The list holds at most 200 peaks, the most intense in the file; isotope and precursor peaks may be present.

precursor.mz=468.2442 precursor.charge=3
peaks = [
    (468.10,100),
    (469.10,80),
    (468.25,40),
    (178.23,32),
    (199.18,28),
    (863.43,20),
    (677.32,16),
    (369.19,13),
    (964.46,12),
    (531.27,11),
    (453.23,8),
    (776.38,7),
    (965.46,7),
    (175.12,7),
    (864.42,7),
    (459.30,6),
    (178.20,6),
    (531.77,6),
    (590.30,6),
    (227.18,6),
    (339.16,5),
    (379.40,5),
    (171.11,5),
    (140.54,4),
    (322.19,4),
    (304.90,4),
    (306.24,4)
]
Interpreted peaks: y1 = 175.12, y2 = 322.19, y3 = 453.23, y4 = 590.30, y5 = 677.32, y5(2+) = 339.16, y6 = 776.38, y7 = 863.43, y8 = 964.46, y9(2+) = 531.27, b2 = 227.18, a2 = 199.18, precursor(3+) = 468.25, y9(2+) M+1 = 531.77, y7 M+1 = 864.42, y8 M+1 = 965.46
Ranking: {"LIDPTSVSHMFR": 0.99}
Modifications: none | Chemical formula: C62H99N17O18S | Theoretical neutral mass: 1401.7075 Da | Precursor error: +2.3 ppm | Share of listed intensity explained: 42% | Bond coverage: 10 of 11

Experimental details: Sample source (organism): Pyropia haitanensis. Proteolysis: trypsin. Fragmentation was carried out by HCD, with Orbitrap Fusion Lumos as the instrument.